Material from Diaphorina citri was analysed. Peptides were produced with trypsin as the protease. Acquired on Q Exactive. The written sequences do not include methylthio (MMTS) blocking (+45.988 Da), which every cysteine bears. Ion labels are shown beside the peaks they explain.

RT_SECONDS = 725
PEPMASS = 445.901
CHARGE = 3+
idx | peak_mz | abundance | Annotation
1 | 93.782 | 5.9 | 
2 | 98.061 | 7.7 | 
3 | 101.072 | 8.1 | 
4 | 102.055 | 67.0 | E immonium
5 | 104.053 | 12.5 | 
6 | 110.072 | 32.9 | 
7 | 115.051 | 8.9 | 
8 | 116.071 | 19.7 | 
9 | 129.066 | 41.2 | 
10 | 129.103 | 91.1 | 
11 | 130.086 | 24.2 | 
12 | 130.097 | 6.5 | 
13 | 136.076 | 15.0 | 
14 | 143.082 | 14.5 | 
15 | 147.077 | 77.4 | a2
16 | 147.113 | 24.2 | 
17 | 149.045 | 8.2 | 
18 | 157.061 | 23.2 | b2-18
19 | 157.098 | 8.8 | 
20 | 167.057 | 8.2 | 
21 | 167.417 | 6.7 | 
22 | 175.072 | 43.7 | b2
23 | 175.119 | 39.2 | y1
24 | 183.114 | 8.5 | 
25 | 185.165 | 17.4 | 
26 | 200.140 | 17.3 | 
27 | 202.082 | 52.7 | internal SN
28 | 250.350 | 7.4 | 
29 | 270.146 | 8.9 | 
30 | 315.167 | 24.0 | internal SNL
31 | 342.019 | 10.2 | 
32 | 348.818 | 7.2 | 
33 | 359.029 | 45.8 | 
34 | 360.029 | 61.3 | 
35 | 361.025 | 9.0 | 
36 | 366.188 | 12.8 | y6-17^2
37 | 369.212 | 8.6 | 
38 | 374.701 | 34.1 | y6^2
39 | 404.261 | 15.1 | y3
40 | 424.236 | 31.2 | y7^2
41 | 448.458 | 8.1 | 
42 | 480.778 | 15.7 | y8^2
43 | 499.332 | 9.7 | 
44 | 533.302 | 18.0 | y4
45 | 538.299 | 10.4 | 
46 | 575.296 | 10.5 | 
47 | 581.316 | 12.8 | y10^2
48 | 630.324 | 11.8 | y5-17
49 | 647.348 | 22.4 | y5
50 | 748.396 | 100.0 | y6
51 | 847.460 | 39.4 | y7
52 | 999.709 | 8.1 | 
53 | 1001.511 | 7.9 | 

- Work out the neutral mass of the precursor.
  The m/z less the proton mass (1.00728), all multiplied by 3, is 1334.681 Da.

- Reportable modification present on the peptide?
  No.

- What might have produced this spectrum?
  SSSNLVTNETKR (high, 99%)

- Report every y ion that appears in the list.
  y1, y3, y4, y5, y6, y7, y8 and y10.